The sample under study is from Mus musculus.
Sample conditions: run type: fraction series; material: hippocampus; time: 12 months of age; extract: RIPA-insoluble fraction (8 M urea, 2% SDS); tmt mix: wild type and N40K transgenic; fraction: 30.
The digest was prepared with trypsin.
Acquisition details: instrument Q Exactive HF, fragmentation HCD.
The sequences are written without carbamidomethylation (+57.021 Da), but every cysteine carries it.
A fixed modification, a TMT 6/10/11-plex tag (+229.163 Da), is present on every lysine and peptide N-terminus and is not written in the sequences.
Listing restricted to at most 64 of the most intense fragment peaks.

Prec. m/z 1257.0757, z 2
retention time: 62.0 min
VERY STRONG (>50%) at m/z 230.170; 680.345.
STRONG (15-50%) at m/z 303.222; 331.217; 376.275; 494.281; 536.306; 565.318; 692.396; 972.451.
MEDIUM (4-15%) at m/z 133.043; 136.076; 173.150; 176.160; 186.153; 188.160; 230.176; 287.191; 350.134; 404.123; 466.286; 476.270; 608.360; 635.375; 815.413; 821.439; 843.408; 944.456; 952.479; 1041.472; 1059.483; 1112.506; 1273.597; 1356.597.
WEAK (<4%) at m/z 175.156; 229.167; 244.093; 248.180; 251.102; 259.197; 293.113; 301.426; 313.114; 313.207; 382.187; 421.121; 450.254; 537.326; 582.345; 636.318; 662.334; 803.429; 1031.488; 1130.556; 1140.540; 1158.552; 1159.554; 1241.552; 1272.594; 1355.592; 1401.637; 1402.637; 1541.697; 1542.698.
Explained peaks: 376.28 y1, 536.31 y2, 635.38 y3, 692.40 y4, 821.44 y5, 952.48 y6, 1112.51 y7, 1241.55 y8, 1355.59 y9, 1541.70 y11, 331.22 b1, 494.28 b2, 565.32 b3, 680.35 b4, 843.41 b5, 972.45 b6, 1059.48 b7, 1158.55 b8, 1272.59 b9, 1401.64 b10, 803.43 y5-H2O, 476.27 b2-H2O, 662.33 b4-H2O, 1041.47 b7-H2O, 1140.54 b8-H2O, 303.22 a1, 466.29 a2, 537.33 a3, 815.41 a5, 944.46 a6, 1031.49 a7, 1130.56 a8, 244.09 internal NE, 293.11 internal YE, 350.13 internal YAD, 404.12 internal NEC, 421.12 internal ECM, 133.04 immonium C(cam), 136.08 immonium Y, 230.17 intact tag, 1159.55 b8 isotope, 1273.60 b9 isotope, 1356.60 y9 isotope, 1402.64 b10 isotope, 1542.70 y11 isotope
Interpretation: TYADYESVNECMEGVCK, probability 99%
Mods: only the fixed ones; Formula: C100[13C]8H167N23[15N]2O37S3; Theoretical neutral mass: 2512.1326 Da; Share of listed intensity explained: 86%; Backbone bonds with an ion: 16 of 16; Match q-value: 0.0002; Protein's organism: Mus musculus